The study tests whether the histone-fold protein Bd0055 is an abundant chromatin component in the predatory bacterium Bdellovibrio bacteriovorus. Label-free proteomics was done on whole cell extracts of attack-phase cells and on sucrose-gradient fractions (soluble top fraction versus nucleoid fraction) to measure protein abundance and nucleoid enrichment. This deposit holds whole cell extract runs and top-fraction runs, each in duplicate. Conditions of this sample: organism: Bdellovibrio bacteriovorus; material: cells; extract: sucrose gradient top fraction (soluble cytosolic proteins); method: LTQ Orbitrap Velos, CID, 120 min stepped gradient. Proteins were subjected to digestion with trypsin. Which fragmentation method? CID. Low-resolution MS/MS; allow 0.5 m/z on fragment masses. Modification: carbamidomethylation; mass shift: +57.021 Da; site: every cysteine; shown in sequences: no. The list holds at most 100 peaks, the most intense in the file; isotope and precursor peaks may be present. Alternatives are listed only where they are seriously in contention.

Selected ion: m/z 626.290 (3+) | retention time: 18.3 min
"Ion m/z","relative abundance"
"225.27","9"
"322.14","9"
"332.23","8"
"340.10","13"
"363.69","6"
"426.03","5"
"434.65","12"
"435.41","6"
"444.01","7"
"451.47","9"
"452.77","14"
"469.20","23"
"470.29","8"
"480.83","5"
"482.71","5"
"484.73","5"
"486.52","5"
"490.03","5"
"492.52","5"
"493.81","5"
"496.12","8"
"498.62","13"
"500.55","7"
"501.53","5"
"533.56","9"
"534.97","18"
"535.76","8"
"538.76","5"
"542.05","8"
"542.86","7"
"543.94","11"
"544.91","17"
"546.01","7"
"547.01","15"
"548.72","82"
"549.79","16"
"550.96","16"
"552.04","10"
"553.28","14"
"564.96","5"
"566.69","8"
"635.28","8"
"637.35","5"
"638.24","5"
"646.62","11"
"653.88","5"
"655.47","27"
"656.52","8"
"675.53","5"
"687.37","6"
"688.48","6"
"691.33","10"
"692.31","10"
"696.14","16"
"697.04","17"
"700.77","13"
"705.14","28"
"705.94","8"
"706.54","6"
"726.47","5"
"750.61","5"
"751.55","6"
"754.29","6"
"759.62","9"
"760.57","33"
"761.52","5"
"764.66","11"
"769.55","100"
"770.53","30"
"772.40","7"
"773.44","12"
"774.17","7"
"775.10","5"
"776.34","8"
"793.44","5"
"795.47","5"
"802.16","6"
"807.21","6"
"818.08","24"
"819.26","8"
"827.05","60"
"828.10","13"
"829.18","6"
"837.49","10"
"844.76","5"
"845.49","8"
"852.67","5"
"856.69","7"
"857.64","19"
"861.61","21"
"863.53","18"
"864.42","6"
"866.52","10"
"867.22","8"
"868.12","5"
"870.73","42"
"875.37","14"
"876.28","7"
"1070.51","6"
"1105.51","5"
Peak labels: 332.23 [y4+], 469.20 [y5+], 776.34 [y8+], 863.53 [y9+], 496.12 [y10++], 1105.51 [y11+], 553.28 [y11++], 700.77 [y14++], 769.55 [y15++], 827.05 [y16++], 870.73 [y17++], 340.10 [b3+], 635.28 [b6+], 772.40 [b7+], 655.47 [b12++], 773.44 [b14++], 837.49 [b16++], 687.37 [y7-H2O+], 760.57 [y15-H2O++], 322.14 [b3-H2O+], 754.29 [b7-H2O+], 498.62 [b9-H2O++], 705.14 [b13++ or y7+], 470.29 [y5+ iso1], 864.42 [y9+ iso1]
Candidates: {"HSDHSAHNQSAHVHGAGK": 0.99}
PTMs: none
Chemical formula: C76H113N31O26
Explained intensity: 40%
Bonds covered: 13 of 17
Species: Bdellovibrio bacteriovorus
Termini: one end was not made by the enzyme